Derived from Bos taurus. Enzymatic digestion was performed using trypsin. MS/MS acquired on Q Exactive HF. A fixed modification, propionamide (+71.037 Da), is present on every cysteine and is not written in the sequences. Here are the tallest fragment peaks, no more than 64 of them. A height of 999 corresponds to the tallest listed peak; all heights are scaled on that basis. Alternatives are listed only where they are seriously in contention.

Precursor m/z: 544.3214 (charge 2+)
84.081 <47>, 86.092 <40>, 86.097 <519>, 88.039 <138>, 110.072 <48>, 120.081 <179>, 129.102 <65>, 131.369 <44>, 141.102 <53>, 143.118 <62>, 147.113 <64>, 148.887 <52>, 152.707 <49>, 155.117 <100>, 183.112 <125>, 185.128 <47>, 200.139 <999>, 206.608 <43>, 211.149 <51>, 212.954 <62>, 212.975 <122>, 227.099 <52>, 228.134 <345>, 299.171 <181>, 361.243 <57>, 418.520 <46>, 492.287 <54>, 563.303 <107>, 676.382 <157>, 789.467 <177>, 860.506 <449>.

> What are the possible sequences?
NIALLSDLTK (99%)

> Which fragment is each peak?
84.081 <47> imm K-NH3, 86.092 <40> n/a, 86.097 <519> imm L/I, 88.039 <138> imm D, 110.072 <48> n/a, 120.081 <179> n/a, 129.102 <65> y1-H2O, 131.369 <44> n/a, 141.102 <53> n/a, 143.118 <62> n/a, 147.113 <64> y1, 148.887 <52> n/a, 152.707 <49> n/a, 155.117 <100> n/a, 183.112 <125> n/a, 185.128 <47> internal IA, 200.139 <999> a2, 206.608 <43> n/a, 211.149 <51> n/a, 212.954 <62> n/a, 212.975 <122> n/a, 227.099 <52> n/a, 228.134 <345> b2, 299.171 <181> b3, 361.243 <57> y3, 418.520 <46> n/a, 492.287 <54> n/a, 563.303 <107> y5, 676.382 <157> y6, 789.467 <177> y7, 860.506 <449> y8.